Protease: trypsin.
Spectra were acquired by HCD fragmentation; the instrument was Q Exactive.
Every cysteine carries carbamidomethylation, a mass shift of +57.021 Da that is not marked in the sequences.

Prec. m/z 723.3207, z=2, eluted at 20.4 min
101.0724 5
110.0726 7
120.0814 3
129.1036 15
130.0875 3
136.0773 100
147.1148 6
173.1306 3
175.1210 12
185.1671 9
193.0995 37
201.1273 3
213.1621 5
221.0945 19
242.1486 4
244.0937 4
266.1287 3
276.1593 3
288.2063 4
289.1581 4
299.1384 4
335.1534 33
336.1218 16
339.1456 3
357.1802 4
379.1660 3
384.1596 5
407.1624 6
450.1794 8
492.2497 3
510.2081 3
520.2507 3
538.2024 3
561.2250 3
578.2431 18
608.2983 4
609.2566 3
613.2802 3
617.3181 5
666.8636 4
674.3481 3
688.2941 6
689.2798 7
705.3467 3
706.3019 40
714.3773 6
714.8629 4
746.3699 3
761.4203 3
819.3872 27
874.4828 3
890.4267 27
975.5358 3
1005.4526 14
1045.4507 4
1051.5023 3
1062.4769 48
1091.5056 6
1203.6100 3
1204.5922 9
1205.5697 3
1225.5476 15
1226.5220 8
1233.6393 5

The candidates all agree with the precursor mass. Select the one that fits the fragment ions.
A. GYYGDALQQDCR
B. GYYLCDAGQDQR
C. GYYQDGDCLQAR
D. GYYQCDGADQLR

Pick A, GYYGDALQQDCR. The matched b and y ions number 12 for A, 5 for B, 6 for C and 6 for D.

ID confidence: 0.99
Fragment annotation: Imm-Q = 101.0724; Imm-Y = 136.0773; y1 = 175.1210; a2 = 193.0995; b2 = 221.0945; int. QD = 244.0937; y2 = 335.1534; int. YGD = 336.1218; int. GDAL = 357.1802; b3 = 384.1596; int. YGDA = 407.1624; y3 = 450.1794; b5-H2O = 538.2024; y4 = 578.2431; y10^2 = 613.2802; y5-H2O = 688.2941; y5-NH3 = 689.2798; y5 = 706.3019; y6 = 819.3872; y7 = 890.4267; y8 = 1005.4526; y9-NH3 = 1045.4507; y9 = 1062.4769; y10 = 1225.5476